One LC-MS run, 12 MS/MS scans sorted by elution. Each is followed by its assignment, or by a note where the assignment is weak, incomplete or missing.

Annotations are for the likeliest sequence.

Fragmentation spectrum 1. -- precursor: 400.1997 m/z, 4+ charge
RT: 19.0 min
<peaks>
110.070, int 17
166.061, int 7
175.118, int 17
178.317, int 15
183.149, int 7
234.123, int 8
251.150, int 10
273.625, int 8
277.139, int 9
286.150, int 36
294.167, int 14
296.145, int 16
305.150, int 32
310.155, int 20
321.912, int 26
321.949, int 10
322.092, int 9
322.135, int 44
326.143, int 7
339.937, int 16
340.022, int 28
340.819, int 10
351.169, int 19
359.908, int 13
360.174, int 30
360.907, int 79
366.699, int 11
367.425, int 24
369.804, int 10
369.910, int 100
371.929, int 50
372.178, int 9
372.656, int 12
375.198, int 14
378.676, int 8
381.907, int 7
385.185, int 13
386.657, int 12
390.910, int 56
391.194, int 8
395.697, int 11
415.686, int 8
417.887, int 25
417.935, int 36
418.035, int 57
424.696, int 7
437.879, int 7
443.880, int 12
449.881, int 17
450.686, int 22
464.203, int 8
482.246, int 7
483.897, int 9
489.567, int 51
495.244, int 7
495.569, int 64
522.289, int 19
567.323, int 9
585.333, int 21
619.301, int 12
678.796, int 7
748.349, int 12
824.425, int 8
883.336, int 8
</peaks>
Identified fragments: none made
First choice: unidentified

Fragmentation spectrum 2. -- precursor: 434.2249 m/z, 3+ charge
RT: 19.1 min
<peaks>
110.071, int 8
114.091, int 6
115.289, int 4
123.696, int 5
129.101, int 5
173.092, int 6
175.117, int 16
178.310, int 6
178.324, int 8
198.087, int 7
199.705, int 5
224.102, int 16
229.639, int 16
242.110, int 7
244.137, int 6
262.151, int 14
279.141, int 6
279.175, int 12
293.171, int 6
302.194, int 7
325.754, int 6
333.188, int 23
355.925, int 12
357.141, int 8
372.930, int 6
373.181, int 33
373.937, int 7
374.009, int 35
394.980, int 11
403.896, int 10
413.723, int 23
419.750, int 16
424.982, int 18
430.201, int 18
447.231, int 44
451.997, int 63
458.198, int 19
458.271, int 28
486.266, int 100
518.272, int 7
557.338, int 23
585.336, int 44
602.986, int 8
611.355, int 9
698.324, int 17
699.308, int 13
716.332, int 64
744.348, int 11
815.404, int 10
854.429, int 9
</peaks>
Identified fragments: y1 +R 175.117, y2 +S 262.151, y3 +A 333.188, y4 +N 447.231, y5 +A 518.272, y7 +ES[Dehydrated] 716.332, y8 +V 815.404, b2 +SR 244.137, b3 +E 373.181, b4 +L 486.266, b5 +V 585.336, b5^2 293.171, b8 +ES[Dehydrated]A 854.429, y4-NH3 430.201, y7-H2O 698.324, y7-NH3 699.308, a4 458.271, a5 557.338
First choice: SRELVES[Dehydrated]ANASR, 50% / SRELVE[Dehydrated]SANASR, 40%

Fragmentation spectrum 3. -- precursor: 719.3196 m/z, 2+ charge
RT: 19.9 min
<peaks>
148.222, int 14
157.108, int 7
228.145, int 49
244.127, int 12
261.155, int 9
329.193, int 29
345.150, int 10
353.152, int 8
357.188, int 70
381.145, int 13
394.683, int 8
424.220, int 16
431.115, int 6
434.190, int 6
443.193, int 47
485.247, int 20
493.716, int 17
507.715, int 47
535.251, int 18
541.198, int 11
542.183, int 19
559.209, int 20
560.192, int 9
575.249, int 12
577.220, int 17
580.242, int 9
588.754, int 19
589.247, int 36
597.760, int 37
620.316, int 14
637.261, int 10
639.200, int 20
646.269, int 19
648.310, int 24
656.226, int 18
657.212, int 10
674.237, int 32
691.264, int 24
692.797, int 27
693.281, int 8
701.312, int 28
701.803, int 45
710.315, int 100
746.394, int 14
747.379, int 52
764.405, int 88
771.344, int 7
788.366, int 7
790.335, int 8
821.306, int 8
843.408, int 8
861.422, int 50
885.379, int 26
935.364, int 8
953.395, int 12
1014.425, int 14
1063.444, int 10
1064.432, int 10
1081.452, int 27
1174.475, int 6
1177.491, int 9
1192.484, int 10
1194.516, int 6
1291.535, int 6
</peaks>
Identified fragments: y2 +NK 261.155, y3 +Y 424.220, y4 +E[Cation:Al] 577.220, y5 +N 691.264, y6 +V 790.335, y7 +Y 953.395, y8 +Q 1081.452, b2 +RA 228.145, b3 +E 357.188, b4 +Q 485.247, b5 +Y 648.310, b6 +V 747.379, b7 +N 861.422, b8 +E[Cation:Al] 1014.425, b8^2 507.715, b9 +Y 1177.491, b9^2 589.247, b10 +N 1291.535, b10^2 646.269, y2-NH3 244.127, y4-H2O 559.209, y4-NH3 560.192, y5-NH3 674.237, y8-H2O 1063.444, y8-NH3 1064.432, y9-H2O 1192.484, b7-H2O 843.408, b9-H2O^2 580.242, b10-H2O^2 637.261, a3 329.193, a5 620.316, p-H2O^2 710.315, int. NE[Cation:Al]Y 431.115
First choice: RAEQYVNEYNK + an aluminium ion in place of three protons (+23.958 Da) (site open), 90%

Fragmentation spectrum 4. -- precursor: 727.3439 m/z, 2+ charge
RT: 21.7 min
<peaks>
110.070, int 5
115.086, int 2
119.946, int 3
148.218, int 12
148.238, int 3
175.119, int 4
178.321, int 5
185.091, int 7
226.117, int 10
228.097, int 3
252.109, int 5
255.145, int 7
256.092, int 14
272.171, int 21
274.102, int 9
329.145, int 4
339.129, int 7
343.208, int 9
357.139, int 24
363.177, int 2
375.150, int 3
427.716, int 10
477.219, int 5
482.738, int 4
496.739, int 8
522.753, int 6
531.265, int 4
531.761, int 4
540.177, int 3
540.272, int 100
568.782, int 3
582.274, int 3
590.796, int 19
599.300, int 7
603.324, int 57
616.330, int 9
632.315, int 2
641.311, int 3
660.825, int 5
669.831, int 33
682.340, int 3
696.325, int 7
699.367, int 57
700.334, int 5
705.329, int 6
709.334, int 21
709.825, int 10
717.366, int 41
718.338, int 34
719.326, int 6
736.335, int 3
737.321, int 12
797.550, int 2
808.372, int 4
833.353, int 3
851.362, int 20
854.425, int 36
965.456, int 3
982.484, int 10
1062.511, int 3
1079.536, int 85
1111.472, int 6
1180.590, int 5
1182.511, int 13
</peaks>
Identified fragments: y1 +R 175.119, y2 +P 272.171, y3 +A 343.208, y5 +PY 603.324, y6 +N 717.366, y7 +H 854.425, y7^2 427.716, y8 +Q 982.484, y9 +P 1079.536, y9^2 540.272, y10 +T 1180.590, y10^2 590.796, y12^2 +GT 669.831, b3 +N[Deamidated]GT 274.102, b4 +T 375.150, b7 +PQH 737.321, b8 +N 851.362, b10 +PY 1111.472, b11 +A 1182.511, y2-NH3 255.145, y6-NH3 700.334, y8-NH3 965.456, y9-NH3 1062.511, y9-NH3^2 531.761, y11-H2O^2 632.315, y12-H2O^2 660.825, b3-H2O 256.092, b4-H2O 357.139, b8-H2O 833.353, p-H2O^2 718.338, int. PQ 226.117, int. HN 252.109, int. PQH 363.177, int. PQHN 477.219, Imm-H 110.070
First choice: N[Deamidated]GTTPQHNPYAPR, 99%
Mass error: -0.9 ppm | Explained intensity: 75% | Bond coverage: 10 of 12

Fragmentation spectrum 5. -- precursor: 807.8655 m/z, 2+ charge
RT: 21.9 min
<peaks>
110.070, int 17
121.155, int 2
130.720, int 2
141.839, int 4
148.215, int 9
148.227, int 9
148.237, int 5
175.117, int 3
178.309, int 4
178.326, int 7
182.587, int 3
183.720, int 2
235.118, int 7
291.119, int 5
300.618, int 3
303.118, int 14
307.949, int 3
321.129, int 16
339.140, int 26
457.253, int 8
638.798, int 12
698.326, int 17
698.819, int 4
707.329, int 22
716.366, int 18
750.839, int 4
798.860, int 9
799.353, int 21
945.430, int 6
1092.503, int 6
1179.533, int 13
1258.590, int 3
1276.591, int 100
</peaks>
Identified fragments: y1 +R 175.117, y4 +PAN 457.253, y7 +GTT 716.366, y9 +NN[Deamidated] 945.430, y10 +F 1092.503, y11 +S 1179.533, y12 +P 1276.591, y12^2 638.798, y13^2 +H 707.329, y14^2 +S 750.839, b3 +NSH 339.140, y12-H2O 1258.590, y13-H2O^2 698.326, y13-NH3^2 698.819, b3-H2O 321.129, p-H2O^2 798.860, p-NH3^2 799.353, int. HP 235.118, Imm-H 110.070
First choice: NSHPSFNN[Deamidated]GTTPANR, 95%
Mass error: -1.1 ppm | Explained intensity: 81% | Bond coverage: 9 of 14

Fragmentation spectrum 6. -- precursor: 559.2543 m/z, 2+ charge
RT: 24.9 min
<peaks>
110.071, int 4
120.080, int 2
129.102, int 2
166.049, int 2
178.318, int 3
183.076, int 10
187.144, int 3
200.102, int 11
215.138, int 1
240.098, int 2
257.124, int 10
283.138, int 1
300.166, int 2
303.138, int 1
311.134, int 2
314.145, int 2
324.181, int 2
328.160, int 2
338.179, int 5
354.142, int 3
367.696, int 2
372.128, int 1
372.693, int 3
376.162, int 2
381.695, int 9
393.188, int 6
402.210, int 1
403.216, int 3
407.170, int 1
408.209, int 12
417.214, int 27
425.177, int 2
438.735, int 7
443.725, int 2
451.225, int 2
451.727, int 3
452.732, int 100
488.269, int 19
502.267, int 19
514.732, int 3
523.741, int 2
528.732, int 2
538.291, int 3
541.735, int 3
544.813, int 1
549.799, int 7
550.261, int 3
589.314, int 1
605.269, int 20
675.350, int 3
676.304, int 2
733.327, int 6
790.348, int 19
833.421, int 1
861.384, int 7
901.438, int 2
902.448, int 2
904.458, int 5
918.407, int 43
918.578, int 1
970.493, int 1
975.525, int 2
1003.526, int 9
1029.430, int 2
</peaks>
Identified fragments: y2 +W[Dioxidation]R 393.188, y4 +PD 605.269, y5 +A 676.304, y6 +G 733.327, y7 +G 790.348, y8 +A 861.384, y9 +G 918.407, y10^2 +Q 523.741, b2 +AQ 200.102, b3 +G 257.124, b4 +A 328.160, y2-NH3 376.162, y10-NH3 1029.430, y10-H2O^2 514.732, b2-NH3 183.076, b3-NH3 240.098, b4-NH3 311.134, b6-NH3 425.177, a4 300.166, int. GGAP 283.138, int. QGAG 314.145
First choice: AQGAGGAPDW[Dioxidation]R, 90%
Mass error: -0.7 ppm | Explained intensity: 35% | Bond coverage: 8 of 10

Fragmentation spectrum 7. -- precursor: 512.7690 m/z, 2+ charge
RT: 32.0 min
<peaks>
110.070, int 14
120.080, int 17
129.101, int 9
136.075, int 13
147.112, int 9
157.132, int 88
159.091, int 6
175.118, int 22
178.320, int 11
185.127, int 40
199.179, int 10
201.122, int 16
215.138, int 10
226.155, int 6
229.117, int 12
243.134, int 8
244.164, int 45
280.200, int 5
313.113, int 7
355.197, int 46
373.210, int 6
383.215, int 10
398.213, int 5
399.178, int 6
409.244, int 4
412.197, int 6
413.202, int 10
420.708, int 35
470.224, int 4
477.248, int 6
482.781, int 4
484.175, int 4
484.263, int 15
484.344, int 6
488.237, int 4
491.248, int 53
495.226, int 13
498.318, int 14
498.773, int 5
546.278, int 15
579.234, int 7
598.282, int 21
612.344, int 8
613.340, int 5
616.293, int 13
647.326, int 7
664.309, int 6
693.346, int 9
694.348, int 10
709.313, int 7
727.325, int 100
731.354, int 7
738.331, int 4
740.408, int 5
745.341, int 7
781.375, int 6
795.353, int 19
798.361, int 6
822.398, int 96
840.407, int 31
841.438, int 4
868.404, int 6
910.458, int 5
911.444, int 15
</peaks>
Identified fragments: y1 +K 147.112, y2 +P 244.164, y3 +E 373.210, y4 +D 488.237, y6 +GA 616.293, y7 +E[Dehydrated] 727.325, y8 +I 840.407, y8^2 420.708, y9^2 +I 477.248, b2 +AI 185.127, b4 +IE[Dehydrated] 409.244, b8 781.375, y1-H2O 129.101, y2-H2O 226.155, y3-H2O 355.197, y4-H2O 470.224, y6-H2O 598.282, y7-H2O 709.313, y8-H2O 822.398, y8-NH3^2 412.197, b3-H2O 280.200, a2 157.132
First choice: AIIE[Dehydrated]GADEPK, 70% / AIIEGAD[Dehydrated]EPK, 15%

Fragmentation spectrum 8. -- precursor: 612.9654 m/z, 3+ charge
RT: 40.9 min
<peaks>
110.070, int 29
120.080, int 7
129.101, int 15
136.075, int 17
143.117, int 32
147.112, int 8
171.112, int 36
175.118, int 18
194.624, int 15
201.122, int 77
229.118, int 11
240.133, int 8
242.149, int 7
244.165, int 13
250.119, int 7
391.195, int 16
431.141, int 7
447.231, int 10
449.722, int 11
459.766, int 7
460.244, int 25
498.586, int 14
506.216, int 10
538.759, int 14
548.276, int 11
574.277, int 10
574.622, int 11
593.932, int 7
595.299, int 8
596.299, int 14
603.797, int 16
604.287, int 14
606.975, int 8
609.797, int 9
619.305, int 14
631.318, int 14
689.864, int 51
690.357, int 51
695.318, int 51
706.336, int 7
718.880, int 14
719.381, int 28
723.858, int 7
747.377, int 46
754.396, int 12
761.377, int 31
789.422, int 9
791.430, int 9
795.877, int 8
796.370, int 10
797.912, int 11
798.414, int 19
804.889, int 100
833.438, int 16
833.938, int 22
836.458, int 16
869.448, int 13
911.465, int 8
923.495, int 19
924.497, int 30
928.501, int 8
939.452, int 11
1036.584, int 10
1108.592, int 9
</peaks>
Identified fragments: y1 +R 175.118, y3 +SE 391.195, y4 +D 506.216, y5 +L 619.305, y7 +AA 761.377, y8^2 +H 449.722, y12^2 689.864, y13^2 +N[Deamidated] 747.377, y13^3 498.586, y14^2 +D 804.889, y15^3 +I 574.622, b2 +DI 229.118, b8 939.452, b9^2 +H 538.759, b10^2 +A 574.277, b11^2 +A 609.797, b13^2 +LD 723.858, y14-H2O^2 795.877, y14-NH3^2 796.370, a2 201.122, Imm-H 110.070
First choice: DIDN[Deamidated]NRPIHAALDSER, 85% / DIDNN[Deamidated]RPIHAALDSER, 10%
Mass error: -1.0 ppm | Explained intensity: 43% | Bond coverage: 11 of 15

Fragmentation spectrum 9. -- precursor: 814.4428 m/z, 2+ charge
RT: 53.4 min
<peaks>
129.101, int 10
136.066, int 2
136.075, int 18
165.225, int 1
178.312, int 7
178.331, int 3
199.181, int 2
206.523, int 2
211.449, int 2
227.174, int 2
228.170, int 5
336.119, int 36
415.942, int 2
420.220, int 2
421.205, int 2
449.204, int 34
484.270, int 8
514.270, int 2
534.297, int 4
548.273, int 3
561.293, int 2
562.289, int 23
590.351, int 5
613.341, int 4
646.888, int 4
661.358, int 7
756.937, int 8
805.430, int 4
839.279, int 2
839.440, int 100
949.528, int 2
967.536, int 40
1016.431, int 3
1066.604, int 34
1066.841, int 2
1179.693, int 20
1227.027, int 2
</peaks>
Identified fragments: y4 514.270, y5 +V 613.341, y7 +PE 839.440, y7^2 420.220, y8 +K 967.536, y8^2 484.270, y9 +V 1066.604, y10 +I 1179.693, y10^2 590.351, y11^2 +I 646.888, y13^2 +GY 756.937, b3 +DGY 336.119, b4 +I 449.204, b5 +I 562.289, b6 +V 661.358, y8-H2O 949.528, a5 534.297, p-H2O^2 805.430, int. II-CO 199.181, int. II 227.174, int. VK 228.170, Imm-Y 136.075
First choice: DGYIIVKPEVVH[Oxidation]SR, 70%

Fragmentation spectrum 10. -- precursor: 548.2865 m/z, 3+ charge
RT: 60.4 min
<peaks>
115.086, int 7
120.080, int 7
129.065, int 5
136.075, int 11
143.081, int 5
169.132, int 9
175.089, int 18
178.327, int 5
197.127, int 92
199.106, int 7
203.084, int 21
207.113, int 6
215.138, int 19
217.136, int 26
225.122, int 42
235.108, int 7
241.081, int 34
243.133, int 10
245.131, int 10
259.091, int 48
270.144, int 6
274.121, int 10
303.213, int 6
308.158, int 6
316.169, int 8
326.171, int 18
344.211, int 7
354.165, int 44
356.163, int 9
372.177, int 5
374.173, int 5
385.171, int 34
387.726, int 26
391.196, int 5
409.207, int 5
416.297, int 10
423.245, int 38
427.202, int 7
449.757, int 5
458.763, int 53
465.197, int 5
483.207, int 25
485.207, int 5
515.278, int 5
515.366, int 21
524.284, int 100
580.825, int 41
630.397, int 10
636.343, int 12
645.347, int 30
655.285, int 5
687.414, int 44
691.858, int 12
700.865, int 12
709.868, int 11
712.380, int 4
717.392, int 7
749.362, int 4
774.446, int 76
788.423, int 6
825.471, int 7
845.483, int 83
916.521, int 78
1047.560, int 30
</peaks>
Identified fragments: y2 +RK 303.213, y3 +I 416.297, y4 +V 515.366, y5 +D 630.397, y6 +G 687.414, y6^2 344.211, y7 +S 774.446, y7^2 387.726, y8 +A 845.483, y8^2 423.245, y9 +A 916.521, y9^2 458.763, y10 +M 1047.560, y10^2 524.284, y11^2 +I 580.825, y12^2 +E[Dehydrated] 636.343, y13^2 +E 700.865, b2 +EL 243.133, b3 +E 372.177, b4 +E[Dehydrated] 483.207, y9-H2O^2 449.757, y10-H2O^2 515.278, y13-H2O^2 691.858, b2-H2O 225.122, b3-H2O 354.165, b4-H2O 465.197, a2 215.138, int. AA-CO 115.086, int. AA 143.081, int. MA-CO 175.089, int. MA 203.084, int. IM-CO 217.136, int. EE[Dehydrated] 241.081, int. IM 245.131, int. MAA 274.121, int. IMA 316.169, int. E[Dehydrated]IM 356.163, int. E[Dehydrated]IMA 427.202, int. EE[Dehydrated]IM 485.207
First choice: ELEE[Dehydrated]IMAASGDVIRK, 80% / ELE[Dehydrated]EIMAASGDVIRK, 5%

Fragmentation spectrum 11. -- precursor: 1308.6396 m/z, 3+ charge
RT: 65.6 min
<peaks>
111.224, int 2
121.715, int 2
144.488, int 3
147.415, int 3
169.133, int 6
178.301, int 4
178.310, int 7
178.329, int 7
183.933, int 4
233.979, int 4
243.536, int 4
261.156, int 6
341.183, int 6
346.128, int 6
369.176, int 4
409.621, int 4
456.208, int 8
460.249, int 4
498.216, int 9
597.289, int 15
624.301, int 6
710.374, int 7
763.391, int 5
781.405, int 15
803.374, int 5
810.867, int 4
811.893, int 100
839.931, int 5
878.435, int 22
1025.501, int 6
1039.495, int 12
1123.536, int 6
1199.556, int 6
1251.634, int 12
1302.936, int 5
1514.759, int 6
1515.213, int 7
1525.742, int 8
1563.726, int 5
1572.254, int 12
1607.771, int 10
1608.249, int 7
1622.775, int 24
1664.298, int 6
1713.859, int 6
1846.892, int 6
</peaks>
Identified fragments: y2 +NK 261.156, y4 +AQ 460.249, y8 878.435, y9 +F 1025.501, y11 +SS 1199.556, y14 +PQT 1525.742, y15 +P 1622.775, y15^2 811.893, y20^2 1039.495, y22^2 +PA 1123.536, y30^2 1514.759, y32^2 +AN[Deamidated] 1607.771, y33^2 +L 1664.298, y34^2 +V 1713.859, b4 369.176, b5 +E 498.216, b6 +V 597.289, b7 +L 710.374, b8 +A 781.405, b13 1251.634, b17^2 839.931, b32^2 1572.254, y15-NH3^2 803.374, b8-H2O 763.391, b31-NH3^2 1515.213, b32-NH3^2 1563.726, a4 341.183, int. PASAE 456.208
First choice: DGPVEVLAN[Deamidated]GAARPTTQPAPASAEPPQTSSFPSSFAQNK, 40%

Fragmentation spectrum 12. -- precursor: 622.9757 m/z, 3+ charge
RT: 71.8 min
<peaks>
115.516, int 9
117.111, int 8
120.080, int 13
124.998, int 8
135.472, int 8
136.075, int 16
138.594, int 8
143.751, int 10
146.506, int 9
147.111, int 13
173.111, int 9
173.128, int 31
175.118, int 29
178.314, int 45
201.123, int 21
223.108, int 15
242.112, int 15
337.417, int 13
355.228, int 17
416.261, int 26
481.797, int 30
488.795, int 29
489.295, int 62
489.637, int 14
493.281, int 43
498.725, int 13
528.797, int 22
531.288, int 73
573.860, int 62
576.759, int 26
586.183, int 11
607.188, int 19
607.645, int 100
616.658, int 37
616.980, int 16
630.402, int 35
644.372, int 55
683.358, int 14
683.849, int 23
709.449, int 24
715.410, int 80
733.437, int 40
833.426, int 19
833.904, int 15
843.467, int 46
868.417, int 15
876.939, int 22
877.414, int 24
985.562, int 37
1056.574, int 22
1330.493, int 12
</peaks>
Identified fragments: y1 +R 175.118, y3 +QI 416.261, y4 +D 531.288, y5 +L 644.372, y6 +A 715.410, y7 +Q 843.467, y12^2 683.849, y15^2 +DNA 833.904, y16^2 +S 877.414, b2 +IS 201.123, y16-H2O^2 868.417, a2 173.128
First choice: ISDNAGIESIQALDQIR, carrying an aluminium ion in place of three protons (+23.958 Da) at an undetermined site, 90%

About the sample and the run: Species in the dataset: Yarrowia lipolytica and Rhodotorula toruloides. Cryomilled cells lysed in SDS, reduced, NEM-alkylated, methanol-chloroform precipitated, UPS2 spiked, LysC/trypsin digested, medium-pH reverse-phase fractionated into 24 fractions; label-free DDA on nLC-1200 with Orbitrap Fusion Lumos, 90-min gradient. Experimental condition: strain: IFO0880; material: cells; method: label-free data-dependent acquisition, Orbitrap Fusion Lumos. Digestion of the proteins employed trypsin. Peptide fragmentation: HCD.